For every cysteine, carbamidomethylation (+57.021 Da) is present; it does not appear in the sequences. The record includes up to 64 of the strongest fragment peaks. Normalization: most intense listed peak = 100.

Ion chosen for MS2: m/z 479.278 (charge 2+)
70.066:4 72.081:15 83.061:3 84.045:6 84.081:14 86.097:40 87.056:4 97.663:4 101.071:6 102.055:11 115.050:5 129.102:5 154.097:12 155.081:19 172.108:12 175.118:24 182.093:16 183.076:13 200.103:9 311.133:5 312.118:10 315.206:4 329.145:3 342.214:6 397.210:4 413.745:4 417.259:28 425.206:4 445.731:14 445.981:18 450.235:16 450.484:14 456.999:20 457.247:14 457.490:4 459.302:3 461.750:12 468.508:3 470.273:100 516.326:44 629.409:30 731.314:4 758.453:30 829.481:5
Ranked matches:
* QAEIVK[+114.0429]R (prob. 99%)
Mods: a diglycine remnant of ubiquitin on K6
Formula: C40H72N14O13
Matched intensity: 68%
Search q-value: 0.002
Measured neutral mass: 956.541 Da
Marked peaks: immonium V (72.081), immonium E-18 (84.045), immonium L/I (86.097), a_1 (101.071), immonium E (102.055), a_2 (172.108), y_1 (175.118), b_2-18 (182.093), b_2-17 (183.076), b_2 (200.103), b_3-18 (311.133), b_3-17 (312.118), y_4^2+ (315.206), b_3 (329.145), int VK[+114.0429] (342.214), y_2 (417.259), b_4-17 (425.206), parent-18^2+ (470.273), y_3 (516.326), y_4 (629.409), y_5 (758.453), y_6 (829.481)

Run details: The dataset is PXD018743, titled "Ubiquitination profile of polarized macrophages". The origin of the sample is Mus musculus. Sample details: material: macrophages; treatment: vehicle (PBS); extract: K-ε-GG ubiquitin remnant peptide enrichment. Enzyme used for proteolysis: trypsin. Instrument: Q Exactive, HCD.